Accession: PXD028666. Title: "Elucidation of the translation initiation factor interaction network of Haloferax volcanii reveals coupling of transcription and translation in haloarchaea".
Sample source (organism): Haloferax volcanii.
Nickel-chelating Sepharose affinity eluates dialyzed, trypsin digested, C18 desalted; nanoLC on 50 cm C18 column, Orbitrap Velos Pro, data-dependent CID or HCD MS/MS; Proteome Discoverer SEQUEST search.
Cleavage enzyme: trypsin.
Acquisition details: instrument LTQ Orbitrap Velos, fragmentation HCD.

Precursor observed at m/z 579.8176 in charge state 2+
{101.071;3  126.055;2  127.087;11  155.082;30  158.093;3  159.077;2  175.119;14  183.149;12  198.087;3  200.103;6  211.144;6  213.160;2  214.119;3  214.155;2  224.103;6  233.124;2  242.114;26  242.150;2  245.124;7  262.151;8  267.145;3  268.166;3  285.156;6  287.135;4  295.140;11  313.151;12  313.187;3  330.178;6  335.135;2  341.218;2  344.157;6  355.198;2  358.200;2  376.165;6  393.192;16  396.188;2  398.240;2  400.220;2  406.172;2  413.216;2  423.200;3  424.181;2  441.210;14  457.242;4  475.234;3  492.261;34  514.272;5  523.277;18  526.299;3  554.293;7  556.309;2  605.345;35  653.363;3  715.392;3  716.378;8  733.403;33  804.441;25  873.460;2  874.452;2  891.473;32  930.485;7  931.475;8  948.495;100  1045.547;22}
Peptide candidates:
* LPGSAQIVMSR: very strong, 99%
Mass error: -1.8 ppm; Share of listed intensity explained: 90%; Bond coverage: 10 of 10; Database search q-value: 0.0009; Protein's organism: Haloferax volcanii; Measured neutral mass: 1157.621 Da; Cleavage: one end was not made by the enzyme; Order not shown by the fragments: none
Marked peaks:
948.50,y9
605.35,y5
492.26,y4
733.40,y6
891.47,y8
155.08,int. PG
242.11,int. PGS
804.44,y7
1045.55,y10
523.28,y10^2+
393.19,y3
441.21,int. PGSAQ
175.12,y1
313.15,int. PGSA
183.15,a2
127.09,int. PG-CO
931.48,y9-NH3
716.38,y6-NH3
262.15,y2
554.29,b6
245.12,y2-NH3
930.49,y9-H2O
224.10,int. PGS-H2O
376.17,y3-NH3
200.10,int. AQ
344.16,int. GSAQ
211.14,b2
514.27,y10-H2O^2+
287.14,int. SAQ
526.30,a6
313.19,int. AQI
268.17,b3
158.09,y1-NH3
715.39,y6-H2O
101.07,immonium Q
475.23,y4-NH3
874.45,y8-NH3
355.20,b4
213.16,int. IV
400.22,int. SAQI
873.46,y8-H2O
159.08,int. SA
242.15,int. QI
214.16,int. QI-CO
358.20,y6-H2O^2+
341.22,int. QIV